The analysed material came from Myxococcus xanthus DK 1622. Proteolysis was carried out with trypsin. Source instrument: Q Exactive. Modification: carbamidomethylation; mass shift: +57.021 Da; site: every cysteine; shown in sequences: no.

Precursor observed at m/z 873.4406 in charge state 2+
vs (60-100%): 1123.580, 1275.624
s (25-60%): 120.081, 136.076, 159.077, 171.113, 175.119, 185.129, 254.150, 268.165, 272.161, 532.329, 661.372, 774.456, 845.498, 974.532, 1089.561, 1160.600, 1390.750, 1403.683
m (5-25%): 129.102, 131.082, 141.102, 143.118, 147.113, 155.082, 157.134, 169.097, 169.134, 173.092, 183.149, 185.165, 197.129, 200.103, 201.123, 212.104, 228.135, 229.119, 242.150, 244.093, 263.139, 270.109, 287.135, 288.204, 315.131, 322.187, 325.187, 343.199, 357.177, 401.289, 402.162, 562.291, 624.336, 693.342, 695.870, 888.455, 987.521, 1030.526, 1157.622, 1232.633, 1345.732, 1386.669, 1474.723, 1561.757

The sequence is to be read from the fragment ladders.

Precursor (2+) at m/z 873.4406: neutral mass 1744.867 Da.

y ladder, read from the C-terminal end, beginning with water plus a proton (19.018):
y1 175.119: +156.101 = R
y2 288.204: +113.085 = L/I
y3 401.289: +113.085 = L/I
y4 532.329: +131.040 = M
y5 661.372: +129.043 = E
y6 774.456: +113.084 = L/I
y7 845.498: +71.042 = A
y8 974.532: +129.034 = E
y9 1089.561: +115.029 = D
y10 1160.600: +71.039 = A
y11 1275.624: +115.024 = D
y12 1403.683: +128.059 = Q
y13 1474.723: +71.040 = A
y14 1561.757: +87.034 = S
Gap between the last y ion and the whole peptide (MH+): 184.12 = a gap consistent with A + L/I

The b ions, taken from the N-terminus, build up from a proton (1.007):
b2 185.129: +184.122 = a gap consistent with A + L/I
b3 272.161: +87.032 = S
b4 343.199: +71.038 = A

Sequence with mass gaps: {184.122}SAQDADEALEMLLR. L is written for L/I.

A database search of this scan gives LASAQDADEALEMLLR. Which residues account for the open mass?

The gap of 184.122 is LA, calculated 184.121.
Peptide mass: 1744.867 Da (calculated).

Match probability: 99%
Fragment matches: y1 at 175.119 | y2 at 288.204 | y3 at 401.289 | y4 at 532.329 | y5 at 661.372 | y6 at 774.456 | y7 at 845.498 | y8 at 974.532 | y9 at 1089.561 | y10 at 1160.600 | y11 at 1275.624 | y12 at 1403.683 | y13 at 1474.723 | y14 at 1561.757 | b2 at 185.129 | b3 at 272.161 | b4 at 343.199 | y12-17 at 1386.669 | y12-18^2 at 693.342 | b3-18 at 254.150 | b4-18 at 325.187 | a2 at 157.134 | int AS-28 at 131.082 | int AS at 159.077 | int AQ at 200.103 | int QD at 244.093 | int SAQ at 287.135 | int AQD at 315.131 | int SAQD at 402.162
Likely also present: VAADPGLPGFFESLAGAK, 2+, precursor 873.96. Ions: y1 at 147.113 | b2 at 171.113 | b3 at 242.150 | b4 at 357.177 | b7 at 624.336 | y11 at 1123.580